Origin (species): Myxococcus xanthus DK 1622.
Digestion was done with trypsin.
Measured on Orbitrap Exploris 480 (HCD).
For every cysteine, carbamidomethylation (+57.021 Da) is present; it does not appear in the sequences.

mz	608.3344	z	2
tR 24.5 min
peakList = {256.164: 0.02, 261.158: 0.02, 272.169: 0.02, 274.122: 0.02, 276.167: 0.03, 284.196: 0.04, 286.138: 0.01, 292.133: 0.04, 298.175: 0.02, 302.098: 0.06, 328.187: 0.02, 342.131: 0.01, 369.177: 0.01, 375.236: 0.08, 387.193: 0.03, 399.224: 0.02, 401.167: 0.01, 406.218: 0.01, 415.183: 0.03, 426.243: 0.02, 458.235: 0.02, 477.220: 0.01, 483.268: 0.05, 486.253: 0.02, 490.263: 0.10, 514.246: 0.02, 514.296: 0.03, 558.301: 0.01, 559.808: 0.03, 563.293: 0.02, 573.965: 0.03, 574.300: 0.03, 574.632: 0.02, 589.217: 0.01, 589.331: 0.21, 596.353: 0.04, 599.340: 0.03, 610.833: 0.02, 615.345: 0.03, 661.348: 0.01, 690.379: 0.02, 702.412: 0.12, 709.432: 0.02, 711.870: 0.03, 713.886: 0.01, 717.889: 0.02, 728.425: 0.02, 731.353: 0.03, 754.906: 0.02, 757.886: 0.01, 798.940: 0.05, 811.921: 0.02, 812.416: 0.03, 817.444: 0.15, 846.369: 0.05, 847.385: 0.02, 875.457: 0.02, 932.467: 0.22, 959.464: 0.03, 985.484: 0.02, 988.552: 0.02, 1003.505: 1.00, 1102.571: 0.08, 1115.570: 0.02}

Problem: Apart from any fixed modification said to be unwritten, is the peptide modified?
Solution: No, there is none to report.

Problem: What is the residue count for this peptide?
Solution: A total of 11 residues.

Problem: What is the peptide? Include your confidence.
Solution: {"LVADDIVDVTR": "very strong"}

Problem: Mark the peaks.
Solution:
1003.51  y9
932.47  y8
589.33  y5
817.44  y7
702.41  y6
490.26  y4
375.24  y3
1102.57  y10
302.10  internal-ADD
284.20  b3
415.18  internal-ADDI
276.17  y2
514.25  b5
985.48  y9-H2O
328.19  internal-DIV
486.25  a5
399.22  b4
401.17  internal-VADD
286.14  internal-VAD

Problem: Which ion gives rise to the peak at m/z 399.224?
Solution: m/z 399.224 is due to b4, that is, the first 4 residues (LVAD), charge 1+.